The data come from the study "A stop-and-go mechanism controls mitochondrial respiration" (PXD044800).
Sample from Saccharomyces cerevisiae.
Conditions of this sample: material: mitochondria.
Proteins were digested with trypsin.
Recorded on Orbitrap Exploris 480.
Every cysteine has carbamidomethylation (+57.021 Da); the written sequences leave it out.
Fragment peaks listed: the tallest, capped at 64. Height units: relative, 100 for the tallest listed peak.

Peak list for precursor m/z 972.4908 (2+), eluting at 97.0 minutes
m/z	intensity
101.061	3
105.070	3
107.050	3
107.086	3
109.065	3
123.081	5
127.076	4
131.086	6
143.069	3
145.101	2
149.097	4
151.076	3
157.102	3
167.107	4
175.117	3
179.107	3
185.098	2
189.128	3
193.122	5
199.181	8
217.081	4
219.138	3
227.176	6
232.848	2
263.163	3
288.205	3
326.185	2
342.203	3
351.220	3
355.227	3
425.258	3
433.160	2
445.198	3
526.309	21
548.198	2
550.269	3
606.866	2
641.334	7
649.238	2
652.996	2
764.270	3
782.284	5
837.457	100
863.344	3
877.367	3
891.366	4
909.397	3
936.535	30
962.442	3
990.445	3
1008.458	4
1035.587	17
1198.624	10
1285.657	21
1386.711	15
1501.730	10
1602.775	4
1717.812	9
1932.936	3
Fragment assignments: 175.117 [y_1 +R], 288.205 [y_2 +I], 425.258 [y_3 +H], 526.309 [y_4 +T], 641.334 [y_5 +D], 837.457 [y_7 +PV], 936.535 [y_8 +V], 1035.587 [y_9 +V], 1198.624 [y_10 +M[Dioxidation]], 1285.657 [y_11 +S], 1386.711 [y_12 +T], 1501.730 [y_13 +D], 1602.775 [y_14 +T], 1717.812 [y_15 +D], 227.176 [b_2 +LL], 342.203 [b_3 +D], 909.397 [b_8], 1008.458 [b_9 +V], 891.366 [b_8-18], 990.445 [b_9-18], 199.181 [a_2], 217.081 [internal DT], 433.160 [internal DTDT]
Candidate: LLDTDTSM[Dioxidation]VVPVDTHIR - 90%
Elemental formula: C82H138N22O30S | Share of listed intensity explained: 72% | Backbone bonds with an ion: 14 of 16 | Protein match: Cytochrome c oxidase subunit 2 (COX2, P00410) | Location: 160-176 | Observed mass: 1942.967 Da